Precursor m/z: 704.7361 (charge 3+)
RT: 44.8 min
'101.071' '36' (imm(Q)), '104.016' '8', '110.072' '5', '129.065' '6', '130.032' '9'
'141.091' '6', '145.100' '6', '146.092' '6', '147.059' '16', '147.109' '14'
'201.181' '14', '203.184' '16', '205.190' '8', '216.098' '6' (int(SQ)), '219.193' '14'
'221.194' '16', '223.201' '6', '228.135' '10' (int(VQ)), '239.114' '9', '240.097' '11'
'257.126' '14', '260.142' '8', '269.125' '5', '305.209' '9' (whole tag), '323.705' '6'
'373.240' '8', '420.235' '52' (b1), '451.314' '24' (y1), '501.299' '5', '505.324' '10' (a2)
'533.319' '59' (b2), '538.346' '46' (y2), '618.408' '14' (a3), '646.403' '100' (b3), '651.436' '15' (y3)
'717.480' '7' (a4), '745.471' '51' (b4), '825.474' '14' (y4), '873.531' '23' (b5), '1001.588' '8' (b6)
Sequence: [iTRAQ8plex]-DLLVQQASQC[Propionamide]LSK[iTRAQ8plex]
ID confidence: 0.90
Elemental formula: C77[13C]14H158N24[15N]2O28S
Calculated mass: 2111.1870 Da
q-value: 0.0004
Precursor neutral mass: 2111.186 Da
Stretches of unproven order: A7-Q9

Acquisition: Sample source (organism): Capra hircus. Sample conditions: strain: Anhui white goat; material: ovary; itraq mix: prepubertal and pubertal ovaries. For digestion, trypsin was used. Spectrometer: Q Exactive HF.